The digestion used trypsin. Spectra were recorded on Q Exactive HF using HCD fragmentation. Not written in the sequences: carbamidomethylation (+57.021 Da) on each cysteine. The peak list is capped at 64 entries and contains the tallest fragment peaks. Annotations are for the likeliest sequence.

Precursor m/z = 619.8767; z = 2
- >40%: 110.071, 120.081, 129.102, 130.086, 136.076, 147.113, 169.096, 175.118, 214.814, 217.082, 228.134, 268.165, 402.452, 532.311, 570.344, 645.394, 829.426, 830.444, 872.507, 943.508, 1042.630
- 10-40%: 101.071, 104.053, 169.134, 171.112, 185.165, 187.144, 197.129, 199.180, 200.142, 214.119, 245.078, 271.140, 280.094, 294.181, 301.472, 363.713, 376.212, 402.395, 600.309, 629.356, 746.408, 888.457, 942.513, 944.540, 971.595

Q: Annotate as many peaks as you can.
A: y1 = 147.113; y5 = 532.311; y6 = 645.394; y9 = 971.595; y10 = 1042.630; y11(2+) = 570.344; b2 = 197.129; b3 = 268.165; y1-H2O = 129.102; y1-NH3 = 130.086; a2 = 169.134; Imm-Q = 101.071

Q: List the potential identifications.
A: VPAVNILGQLSK
Assignment confidence: 99%
Next best: none close

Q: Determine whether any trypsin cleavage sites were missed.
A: No missed sites.

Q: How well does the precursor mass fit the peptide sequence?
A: The m/z should be 619.8770 in theory, so the error is -0.5 ppm.